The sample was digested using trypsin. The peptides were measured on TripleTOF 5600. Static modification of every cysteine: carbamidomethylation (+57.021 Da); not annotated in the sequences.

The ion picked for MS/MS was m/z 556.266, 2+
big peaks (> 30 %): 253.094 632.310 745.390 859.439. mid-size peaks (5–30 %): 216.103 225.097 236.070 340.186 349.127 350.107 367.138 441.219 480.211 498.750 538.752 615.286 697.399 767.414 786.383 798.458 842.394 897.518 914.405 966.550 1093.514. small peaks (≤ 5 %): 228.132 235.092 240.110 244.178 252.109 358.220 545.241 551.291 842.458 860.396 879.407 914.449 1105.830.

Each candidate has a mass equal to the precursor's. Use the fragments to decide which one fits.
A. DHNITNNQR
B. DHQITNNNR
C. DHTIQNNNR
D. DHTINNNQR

A fits best.

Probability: 0.99
Annotated peaks:
y5 632.310
y6 745.390
y7 859.439
y8++ 498.750
b2 253.094
b3 367.138
b4 480.211
y5-NH3 615.286
b3-H2O 349.127
b3-NH3 350.107
a2 225.097
int(NI) 228.132
int(HN) 252.109